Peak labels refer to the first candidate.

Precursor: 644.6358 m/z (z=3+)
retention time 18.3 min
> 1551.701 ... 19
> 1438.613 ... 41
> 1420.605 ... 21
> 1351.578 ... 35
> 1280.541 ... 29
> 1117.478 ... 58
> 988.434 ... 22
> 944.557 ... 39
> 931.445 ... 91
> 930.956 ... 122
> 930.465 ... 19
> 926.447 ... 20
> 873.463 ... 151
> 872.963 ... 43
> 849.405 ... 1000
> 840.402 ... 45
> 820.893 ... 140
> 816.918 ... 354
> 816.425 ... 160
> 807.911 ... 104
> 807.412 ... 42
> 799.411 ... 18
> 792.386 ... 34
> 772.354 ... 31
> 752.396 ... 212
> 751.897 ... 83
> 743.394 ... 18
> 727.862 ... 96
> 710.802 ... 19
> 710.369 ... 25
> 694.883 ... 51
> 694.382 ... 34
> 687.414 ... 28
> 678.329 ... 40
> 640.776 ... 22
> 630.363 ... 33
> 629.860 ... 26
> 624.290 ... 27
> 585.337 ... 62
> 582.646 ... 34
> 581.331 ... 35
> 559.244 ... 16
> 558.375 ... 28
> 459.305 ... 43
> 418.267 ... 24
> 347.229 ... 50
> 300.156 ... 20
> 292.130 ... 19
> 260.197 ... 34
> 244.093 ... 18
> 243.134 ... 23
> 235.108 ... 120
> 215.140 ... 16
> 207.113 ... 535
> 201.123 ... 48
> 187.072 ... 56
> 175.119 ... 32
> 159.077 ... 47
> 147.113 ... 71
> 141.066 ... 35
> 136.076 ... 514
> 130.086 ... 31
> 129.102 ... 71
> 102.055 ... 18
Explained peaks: 849.405 y16++, 207.113 a2, 136.076 imm. Y, 820.893 y15++, 235.108 b2, 727.862 y13++, 147.113 y1, 129.102 y1-H2O, 347.229 y3, 201.123 y4-NH3++, 159.077 int AS, 840.402 y16-H2O++, 678.329 y12++, 141.066 int AS-H2O, 1351.578 b13, 581.331 y5, 792.386 y14++, 260.197 y2, 130.086 y1-NH3, 710.369 y6, 418.267 y4, 926.447 y8, 292.130 b3, 102.055 imm. E, 244.093 int GGE
Sequence: AYGGEVSRADSEEYASIK, 0.90
Mass error: -2.7 ppm
Bond coverage: 12 of 17
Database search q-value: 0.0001
Neutral mass: 1930.886 Da
Residues whose order the peaks leave open: A1-Y2, S7-D10, S11-E12
Likely interfering peptide: ADIEDENSLKEEVGVKR/3 at m/z 644.33, with 175.119 y1, 187.072 b2, 300.156 b3, 459.305 y4, 558.375 y5, 687.414 y6, 944.557 y8

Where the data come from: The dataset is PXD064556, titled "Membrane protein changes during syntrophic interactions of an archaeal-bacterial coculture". Species listed for the study: Nitratidesulfovibrio vulgaris str. Hildenborough and Methanococcus maripaludis S2. The sample: treatment: monoculture; material: whole cells; medium: CCMA medium, anaerobic, 37 °C; time: stationary phase. Protease used: trypsin. Instrument used: Orbitrap Exploris 480. Fragmentation used: HCD.